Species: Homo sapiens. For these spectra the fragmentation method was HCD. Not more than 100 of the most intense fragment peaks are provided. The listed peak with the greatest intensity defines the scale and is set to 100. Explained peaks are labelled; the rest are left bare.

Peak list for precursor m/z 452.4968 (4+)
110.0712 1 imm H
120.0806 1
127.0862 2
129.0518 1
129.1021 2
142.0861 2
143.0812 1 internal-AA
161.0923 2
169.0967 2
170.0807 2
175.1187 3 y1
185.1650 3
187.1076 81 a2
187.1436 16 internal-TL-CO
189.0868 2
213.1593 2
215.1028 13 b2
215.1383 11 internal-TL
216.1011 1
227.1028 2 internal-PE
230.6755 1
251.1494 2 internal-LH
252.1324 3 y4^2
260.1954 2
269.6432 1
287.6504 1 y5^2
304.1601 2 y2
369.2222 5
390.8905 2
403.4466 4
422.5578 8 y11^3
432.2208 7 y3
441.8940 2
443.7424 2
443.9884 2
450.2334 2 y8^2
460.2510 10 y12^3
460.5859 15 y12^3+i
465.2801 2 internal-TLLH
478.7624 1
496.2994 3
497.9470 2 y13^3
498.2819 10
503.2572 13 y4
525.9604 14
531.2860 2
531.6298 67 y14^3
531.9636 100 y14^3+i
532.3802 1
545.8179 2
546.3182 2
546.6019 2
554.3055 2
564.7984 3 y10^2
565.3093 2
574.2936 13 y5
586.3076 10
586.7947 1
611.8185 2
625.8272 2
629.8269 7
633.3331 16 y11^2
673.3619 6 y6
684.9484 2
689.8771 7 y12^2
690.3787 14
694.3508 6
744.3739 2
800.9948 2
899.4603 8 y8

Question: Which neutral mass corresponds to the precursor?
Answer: That works out to 1805.958 Da: (m/z − 1.00728) × 4.

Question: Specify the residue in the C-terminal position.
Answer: Arginine (R)

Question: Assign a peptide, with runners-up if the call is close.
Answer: DVTLLHTKPEVAAQER
Probability: 99%

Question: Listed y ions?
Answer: y1, y2, y3, y4, y5, y6, y8, y10, y11, y12, y13 and y14.

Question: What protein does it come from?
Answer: Advillin (AVIL, O75366), residues 373 to 388.